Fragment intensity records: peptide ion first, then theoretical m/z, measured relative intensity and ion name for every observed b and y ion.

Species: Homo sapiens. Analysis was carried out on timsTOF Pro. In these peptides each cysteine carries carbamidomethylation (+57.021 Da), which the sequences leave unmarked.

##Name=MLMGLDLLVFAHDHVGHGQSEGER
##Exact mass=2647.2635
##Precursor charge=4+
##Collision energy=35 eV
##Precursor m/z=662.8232
1444.6312=19% y13,1307.5723=21% y12,1192.5454=15% y11,1137.0565=29% y21(2+),1108.5458=32% y20(2+),1055.4865=18% y10,
1052.0038=21% y19(2+),994.4903=38% y18(2+),972.4846=19% b18(2+),956.4180=20% y9,937.9482=40% y17(2+),899.3966=11% y8,
887.4729=25% b8,881.4062=100% y16(2+),875.4444=19% b16(2+),831.8720=55% y15(2+),762.3376=18% y7,758.3378=62% y14(2+),
728.8700=15% b13(2+),722.8193=49% y13(2+),705.3162=33% y6,654.2898=31% y12(2+),596.7763=18% y11(2+),528.2469=17% y10(2+),
490.2256=13% y4,450.2019=52% y8(2+),376.1723=37% b3,361.1830=22% y3,245.1318=23% b2

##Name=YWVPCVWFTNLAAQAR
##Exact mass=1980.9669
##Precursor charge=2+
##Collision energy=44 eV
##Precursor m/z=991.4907
1533.7631=43% y13,1276.6797=36% y11,1239.5656=47% b9,1177.6113=36% y10,991.5320=58% y9,991.4495=48% b7,
844.4636=77% y8,805.3702=50% b6,743.4159=39% y7,706.3018=48% b5,629.3729=38% y6,546.2711=76% b4,
516.2889=100% y5,449.2183=65% b3,445.2518=33% y4,374.2146=26% y3,350.1499=93% b2,246.1561=58% y2

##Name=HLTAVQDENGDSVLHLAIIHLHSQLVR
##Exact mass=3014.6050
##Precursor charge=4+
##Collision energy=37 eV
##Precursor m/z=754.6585
1399.8533=38% y12,1286.7692=56% y11,1267.5549=16% b12,1215.7321=37% y10,1183.6324=50% y21(2+),1102.6479=32% y9,
1061.5977=100% y19(2+),1014.0314=64% b19(2+),1008.4745=72% b9,1004.5762=79% y18(2+),989.5639=30% y8,852.5050=7% y7,
825.5018=40% y14(2+),808.8868=70% b15(2+),768.9597=62% y13(2+),765.3890=45% b7,740.3574=73% b14(2+),739.4210=42% y6,
700.4302=50% y12(2+),650.3621=46% b6,634.2811=58% b12(2+),602.3621=34% y5,533.2516=66% b10(2+),522.3035=62% b5,
515.3300=77% y4,423.2350=61% b4,383.1981=43% b7(2+),370.2141=75% y6(2+),251.1503=60% b2

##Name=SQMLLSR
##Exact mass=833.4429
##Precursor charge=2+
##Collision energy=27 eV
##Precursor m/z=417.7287
747.4182=20% y6,619.3596=100% y5,488.3191=68% y4,375.2350=15% y3,347.1384=15% b3,262.1510=15% y2,
216.0979=24% b2

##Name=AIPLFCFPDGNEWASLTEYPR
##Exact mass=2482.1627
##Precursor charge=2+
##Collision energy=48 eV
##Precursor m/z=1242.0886
1232.5769=66% b11,1122.5579=47% y9,936.4785=58% y8,849.4327=48% b7,702.3643=37% b6,665.3253=100% y5,
542.3337=50% b5